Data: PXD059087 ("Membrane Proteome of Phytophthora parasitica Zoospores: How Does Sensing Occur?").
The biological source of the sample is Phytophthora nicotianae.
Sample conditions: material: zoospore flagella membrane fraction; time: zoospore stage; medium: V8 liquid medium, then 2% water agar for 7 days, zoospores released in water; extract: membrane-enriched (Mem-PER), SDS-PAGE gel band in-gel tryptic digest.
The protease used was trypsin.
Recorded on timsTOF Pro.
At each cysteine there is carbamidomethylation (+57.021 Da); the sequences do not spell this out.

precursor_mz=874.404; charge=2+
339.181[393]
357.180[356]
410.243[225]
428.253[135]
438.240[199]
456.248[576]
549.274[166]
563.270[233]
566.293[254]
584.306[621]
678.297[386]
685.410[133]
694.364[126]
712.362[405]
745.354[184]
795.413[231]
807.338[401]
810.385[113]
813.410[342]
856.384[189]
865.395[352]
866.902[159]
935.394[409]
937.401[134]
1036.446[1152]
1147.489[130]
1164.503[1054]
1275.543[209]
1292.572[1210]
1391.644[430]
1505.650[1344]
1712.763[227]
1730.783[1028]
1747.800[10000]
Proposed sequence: ELNVQQTQEDTDEAK
Reliability: near certain, 99%
Next best: n/a
Mods: none; Monoisotopic mass: 1746.7908 Da; Share of listed intensity explained: 87%; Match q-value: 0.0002; Observed mass: 1746.793 Da; Termini: one end was not made by the enzyme
What each peak is: 563.270 y5+, 678.297 y6+, 807.338 y7+, 935.394 y8+, 1036.446 y9+, 1164.503 y10+, 1292.572 y11+, 1391.644 y12+, 1505.650 y13+, 357.180 b3+, 456.248 b4+, 584.306 b5+, 712.362 b6+, 813.410 b7+, 1147.489 y10-NH3+, 1275.543 y11-NH3+, 438.240 b4-H2O+, 566.293 b5-H2O+, 694.364 b6-H2O+, 795.413 b7-H2O+, 428.253 a4+, 865.395 prec-H2O++, 1747.800 prec+